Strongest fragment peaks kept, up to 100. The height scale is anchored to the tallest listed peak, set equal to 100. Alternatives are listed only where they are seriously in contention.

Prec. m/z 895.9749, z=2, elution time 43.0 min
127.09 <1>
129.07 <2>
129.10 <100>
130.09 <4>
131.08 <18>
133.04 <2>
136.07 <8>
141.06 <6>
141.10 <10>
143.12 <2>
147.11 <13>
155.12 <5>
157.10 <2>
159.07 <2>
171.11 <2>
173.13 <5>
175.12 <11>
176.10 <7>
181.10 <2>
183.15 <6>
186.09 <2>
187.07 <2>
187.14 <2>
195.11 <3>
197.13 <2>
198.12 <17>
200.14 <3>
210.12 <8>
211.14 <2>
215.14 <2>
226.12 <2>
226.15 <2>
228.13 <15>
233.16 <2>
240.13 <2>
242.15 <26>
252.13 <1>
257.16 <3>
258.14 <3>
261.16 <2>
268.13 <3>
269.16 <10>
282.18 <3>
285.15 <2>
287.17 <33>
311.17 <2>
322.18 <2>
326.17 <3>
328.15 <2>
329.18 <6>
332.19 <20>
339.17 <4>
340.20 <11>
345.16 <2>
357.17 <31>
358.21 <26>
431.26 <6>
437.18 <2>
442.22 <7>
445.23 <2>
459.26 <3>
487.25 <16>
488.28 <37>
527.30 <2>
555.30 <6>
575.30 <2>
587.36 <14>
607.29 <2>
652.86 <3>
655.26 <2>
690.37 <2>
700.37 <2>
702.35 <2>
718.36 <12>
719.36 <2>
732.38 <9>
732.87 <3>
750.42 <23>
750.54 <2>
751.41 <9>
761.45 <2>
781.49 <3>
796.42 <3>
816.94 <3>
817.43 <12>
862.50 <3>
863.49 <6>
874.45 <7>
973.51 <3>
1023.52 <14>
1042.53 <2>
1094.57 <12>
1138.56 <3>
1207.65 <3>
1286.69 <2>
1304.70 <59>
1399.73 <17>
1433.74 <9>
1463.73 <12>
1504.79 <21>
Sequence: (+57.02)-TKAEPLAC(+57.02)IYVGVGQK (0.90)
Modified residues: carbamidomethylation on the N-terminus and carbamidomethylation on C8
Error: -2.5 ppm
Share of listed intensity explained: 65%
Bonds covered: 14 of 15
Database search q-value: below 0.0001
Neutral mass: 1789.935 Da
Order not shown by the fragments: G14-Q15
Ions assigned:
y1-H2O	129.10
y1-NH3	130.09
a1	131.08
immonium C(cam)	133.04
immonium Y	136.07
y1	147.11
internal VG	157.10
b1	159.07
internal PL-CO	183.15
internal GQ	186.09
internal KA	200.14
internal PL	211.14
y2-H2O	257.16
y2-NH3	258.14
b2-H2O	269.16
internal PLA	282.18
internal VGQ	285.15
b2	287.17
internal KAE-H2O	311.17
internal KAE	329.18
y3	332.19
b3-H2O	340.20
internal LAC(+57.02)	345.16
b3	358.21
y4	431.26
internal C(+57.02)IY	437.18
a4	459.26
b4	487.25
y5	488.28
internal PLAC(+57.02)I	555.30
y6	587.36
y12(2+)	652.86
internal PLAC(+57.02)IY	718.36
y7	750.42
b7-NH3	751.41
y15(2+)	816.94
y8	863.49
y9	1023.52
y10	1094.57
y11	1207.65
y12	1304.70
y13	1433.74
y14	1504.79

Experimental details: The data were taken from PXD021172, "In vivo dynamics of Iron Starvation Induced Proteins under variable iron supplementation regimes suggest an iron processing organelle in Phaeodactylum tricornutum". Sample: Phaeodactylum tricornutum. Sample details: material: cells. Cleaved with trypsin. Acquisition was done on Q Exactive Plus.